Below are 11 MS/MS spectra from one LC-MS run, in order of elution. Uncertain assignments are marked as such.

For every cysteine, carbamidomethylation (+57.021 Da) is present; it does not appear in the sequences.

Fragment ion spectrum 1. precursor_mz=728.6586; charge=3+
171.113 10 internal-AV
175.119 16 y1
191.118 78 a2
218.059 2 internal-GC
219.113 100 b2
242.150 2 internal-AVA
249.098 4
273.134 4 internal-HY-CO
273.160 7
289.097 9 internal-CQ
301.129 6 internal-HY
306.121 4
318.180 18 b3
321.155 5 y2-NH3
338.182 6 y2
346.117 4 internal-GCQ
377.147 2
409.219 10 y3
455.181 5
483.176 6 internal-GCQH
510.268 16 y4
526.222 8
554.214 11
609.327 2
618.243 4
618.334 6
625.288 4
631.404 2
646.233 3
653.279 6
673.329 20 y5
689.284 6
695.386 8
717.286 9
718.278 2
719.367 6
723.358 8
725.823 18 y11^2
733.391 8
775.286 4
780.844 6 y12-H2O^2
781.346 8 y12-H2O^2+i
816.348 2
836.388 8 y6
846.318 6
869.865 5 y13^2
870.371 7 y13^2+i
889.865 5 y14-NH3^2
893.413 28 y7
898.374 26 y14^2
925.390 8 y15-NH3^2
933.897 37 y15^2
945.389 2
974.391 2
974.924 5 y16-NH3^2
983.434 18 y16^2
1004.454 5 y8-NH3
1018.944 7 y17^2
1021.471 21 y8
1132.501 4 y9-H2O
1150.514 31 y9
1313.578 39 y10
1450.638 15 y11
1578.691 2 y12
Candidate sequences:
1. FAVAGCQHYEQGYYTAYR - 0.99
Chemical formula: C99H134N26O29S; Share of listed intensity explained: 82%

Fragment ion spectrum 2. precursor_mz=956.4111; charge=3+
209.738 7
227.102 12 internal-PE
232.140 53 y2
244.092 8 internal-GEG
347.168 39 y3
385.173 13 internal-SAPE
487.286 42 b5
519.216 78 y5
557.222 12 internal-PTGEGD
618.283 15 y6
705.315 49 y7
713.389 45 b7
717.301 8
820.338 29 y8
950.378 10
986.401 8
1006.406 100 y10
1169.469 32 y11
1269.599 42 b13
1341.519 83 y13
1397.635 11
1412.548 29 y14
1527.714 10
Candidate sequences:
1. KSISAPEPTGEGDWAGDYGEDSVGDDGR - 0.99
Chemical formula: C119H175N33O50; Share of listed intensity explained: 93%

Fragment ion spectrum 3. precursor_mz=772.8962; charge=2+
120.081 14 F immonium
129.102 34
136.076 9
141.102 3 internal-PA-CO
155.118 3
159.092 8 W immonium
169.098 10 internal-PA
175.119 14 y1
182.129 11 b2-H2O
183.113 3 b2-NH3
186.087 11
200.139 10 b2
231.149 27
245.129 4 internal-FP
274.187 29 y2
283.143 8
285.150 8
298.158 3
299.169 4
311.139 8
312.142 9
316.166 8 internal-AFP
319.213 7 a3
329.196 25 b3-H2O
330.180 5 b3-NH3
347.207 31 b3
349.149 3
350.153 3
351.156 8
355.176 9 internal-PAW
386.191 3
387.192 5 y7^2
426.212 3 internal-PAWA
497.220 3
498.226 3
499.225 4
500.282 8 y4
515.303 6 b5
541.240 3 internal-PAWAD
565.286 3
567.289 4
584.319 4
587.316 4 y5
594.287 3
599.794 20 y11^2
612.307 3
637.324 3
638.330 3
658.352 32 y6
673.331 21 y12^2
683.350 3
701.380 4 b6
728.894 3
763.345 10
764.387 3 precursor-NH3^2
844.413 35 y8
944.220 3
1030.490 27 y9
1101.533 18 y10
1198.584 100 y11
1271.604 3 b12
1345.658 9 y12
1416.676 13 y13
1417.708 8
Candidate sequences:
1. KAFPAWADASPEVR - 0.99
Chemical formula: C71H105N19O20; Share of listed intensity explained: 72%

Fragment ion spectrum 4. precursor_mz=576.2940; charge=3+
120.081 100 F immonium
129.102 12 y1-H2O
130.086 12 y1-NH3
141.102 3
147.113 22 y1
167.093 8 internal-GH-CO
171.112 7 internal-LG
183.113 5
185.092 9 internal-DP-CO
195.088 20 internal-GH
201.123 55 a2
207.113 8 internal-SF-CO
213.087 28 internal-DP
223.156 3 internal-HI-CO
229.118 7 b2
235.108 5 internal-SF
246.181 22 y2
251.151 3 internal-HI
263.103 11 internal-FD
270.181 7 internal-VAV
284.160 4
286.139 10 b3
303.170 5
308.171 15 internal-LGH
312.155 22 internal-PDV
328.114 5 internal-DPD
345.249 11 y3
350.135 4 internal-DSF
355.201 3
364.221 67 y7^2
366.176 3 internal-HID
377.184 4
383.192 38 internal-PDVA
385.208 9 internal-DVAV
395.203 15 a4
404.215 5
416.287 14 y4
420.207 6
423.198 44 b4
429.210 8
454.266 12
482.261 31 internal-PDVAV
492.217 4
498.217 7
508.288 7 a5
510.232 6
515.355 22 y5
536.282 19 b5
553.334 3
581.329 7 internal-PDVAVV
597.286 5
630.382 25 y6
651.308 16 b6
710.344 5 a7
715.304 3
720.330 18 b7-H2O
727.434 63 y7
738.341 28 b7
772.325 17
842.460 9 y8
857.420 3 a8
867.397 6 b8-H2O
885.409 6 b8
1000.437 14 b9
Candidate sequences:
1. DLGHIDSFDPDVAVVK - 0.99
Chemical formula: C77H119N19O26; Share of listed intensity explained: 90%

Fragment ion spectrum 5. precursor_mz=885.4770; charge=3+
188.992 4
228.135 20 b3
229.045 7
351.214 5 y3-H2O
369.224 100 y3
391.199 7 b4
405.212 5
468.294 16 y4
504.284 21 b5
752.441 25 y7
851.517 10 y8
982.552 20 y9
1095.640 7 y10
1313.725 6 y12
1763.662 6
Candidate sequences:
1. GAVYLIDKPGAQQSMLMVGNLVPPR - 0.90
Chemical formula: C118H196N32O33S2; Share of listed intensity explained: 91%

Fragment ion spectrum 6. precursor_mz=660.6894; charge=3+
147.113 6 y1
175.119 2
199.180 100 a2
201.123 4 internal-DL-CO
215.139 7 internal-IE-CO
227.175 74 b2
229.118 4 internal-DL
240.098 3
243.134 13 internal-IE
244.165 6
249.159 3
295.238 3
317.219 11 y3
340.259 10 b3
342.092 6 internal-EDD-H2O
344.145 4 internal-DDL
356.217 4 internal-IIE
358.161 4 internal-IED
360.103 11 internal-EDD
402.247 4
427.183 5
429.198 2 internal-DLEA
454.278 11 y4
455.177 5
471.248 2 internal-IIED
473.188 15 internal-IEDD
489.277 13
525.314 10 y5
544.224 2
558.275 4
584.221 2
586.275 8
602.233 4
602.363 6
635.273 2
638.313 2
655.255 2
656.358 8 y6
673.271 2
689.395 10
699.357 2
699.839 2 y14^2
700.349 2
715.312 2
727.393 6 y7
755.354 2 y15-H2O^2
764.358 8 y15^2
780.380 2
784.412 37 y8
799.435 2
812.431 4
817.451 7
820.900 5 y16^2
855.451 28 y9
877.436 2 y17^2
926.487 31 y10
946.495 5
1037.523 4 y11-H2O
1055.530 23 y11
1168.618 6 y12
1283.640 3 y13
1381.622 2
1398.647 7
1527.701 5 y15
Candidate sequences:
1. ILIIEDDLEAAGAMAHGLK - 0.99
Chemical formula: C87H146N22O28S; Share of listed intensity explained: 79%

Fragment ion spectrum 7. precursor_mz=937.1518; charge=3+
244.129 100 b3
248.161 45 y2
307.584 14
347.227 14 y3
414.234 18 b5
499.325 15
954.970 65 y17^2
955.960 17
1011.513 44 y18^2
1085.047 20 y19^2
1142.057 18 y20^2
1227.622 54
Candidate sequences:
1. SGVLGINFLGNAEYSDNDLRDVIVTK - 0.90
Chemical formula: C123H197N33O42; Share of listed intensity explained: 76%

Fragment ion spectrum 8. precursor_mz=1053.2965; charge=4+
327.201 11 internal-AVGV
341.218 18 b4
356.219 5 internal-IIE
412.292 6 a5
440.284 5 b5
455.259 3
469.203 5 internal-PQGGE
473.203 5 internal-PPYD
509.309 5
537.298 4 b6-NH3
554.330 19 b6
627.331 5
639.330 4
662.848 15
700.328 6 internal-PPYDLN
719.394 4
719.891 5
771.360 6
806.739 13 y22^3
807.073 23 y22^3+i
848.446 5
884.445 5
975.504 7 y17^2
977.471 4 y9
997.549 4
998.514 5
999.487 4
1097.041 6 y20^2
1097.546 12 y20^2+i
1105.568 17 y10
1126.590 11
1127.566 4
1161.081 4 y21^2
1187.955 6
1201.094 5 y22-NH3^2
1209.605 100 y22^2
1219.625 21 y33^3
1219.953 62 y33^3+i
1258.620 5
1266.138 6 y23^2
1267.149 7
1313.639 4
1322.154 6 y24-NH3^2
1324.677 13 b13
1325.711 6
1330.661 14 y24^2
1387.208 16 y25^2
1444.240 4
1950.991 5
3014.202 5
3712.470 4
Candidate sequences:
1. IAVGVNPPYDLNAIIEIPQGGEPVKYEIDKESGALMVDR - 0.90
Chemical formula: C188H301N47O60S; Share of listed intensity explained: 76%

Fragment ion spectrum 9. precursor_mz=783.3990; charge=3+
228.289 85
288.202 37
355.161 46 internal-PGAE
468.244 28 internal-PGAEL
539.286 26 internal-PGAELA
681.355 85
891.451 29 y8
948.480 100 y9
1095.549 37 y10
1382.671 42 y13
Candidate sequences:
1. TAPGAELAAAIDATFGGMDALKEK - 0.60

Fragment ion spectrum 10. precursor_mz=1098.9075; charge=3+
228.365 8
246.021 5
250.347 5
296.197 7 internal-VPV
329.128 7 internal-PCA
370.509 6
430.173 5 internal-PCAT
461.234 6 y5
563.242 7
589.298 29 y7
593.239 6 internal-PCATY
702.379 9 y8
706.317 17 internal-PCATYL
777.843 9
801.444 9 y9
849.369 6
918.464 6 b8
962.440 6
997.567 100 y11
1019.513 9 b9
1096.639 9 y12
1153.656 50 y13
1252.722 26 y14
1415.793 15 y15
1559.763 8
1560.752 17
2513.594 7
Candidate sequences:
1. VLPCATYLTGQYGLNDLYVGVPVVIGAGGAEK - 0.90
Chemical formula: C150H236N36O45S; Share of listed intensity explained: 79%

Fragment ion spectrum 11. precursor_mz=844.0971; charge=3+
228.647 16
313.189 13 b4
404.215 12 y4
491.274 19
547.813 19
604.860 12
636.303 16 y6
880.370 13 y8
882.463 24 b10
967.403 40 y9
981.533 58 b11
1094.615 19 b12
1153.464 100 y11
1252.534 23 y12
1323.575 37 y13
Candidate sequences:
1. AVAAAQAADIVLLAVGESEDMTGEAK - 0.90
Chemical formula: C107H180N28O40S; Share of listed intensity explained: 84%

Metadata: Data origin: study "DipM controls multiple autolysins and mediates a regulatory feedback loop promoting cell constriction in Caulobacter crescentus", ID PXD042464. Sample from Caulobacter vibrioides. The study maps protein interaction partners of the cell-division regulator DipM and its autolysin targets in Caulobacter crescentus by crosslinking co-immunoprecipitation and mass spectrometry. These runs belong to the SdpA-FLAG bait experiment, in which the FLAG-tagged lytic transglycosylase SdpA is compared with an untagged SdpA control strain. Formaldehyde-crosslinked cells grown in M2G with xylose were lysed (French press, Triton X-100), anti-FLAG magnetic bead pull-down, on-bead trypsin digestion, C18 cleanup, LC-MS/MS on Q Exactive Plus. Recorded for this sample: strain: NA1000 derivative; material: cells; extract: anti-FLAG co-immunoprecipitation after formaldehyde crosslinking. The protein sample was treated with trypsin for digestion. Run on Q Exactive Plus, fragmented with HCD.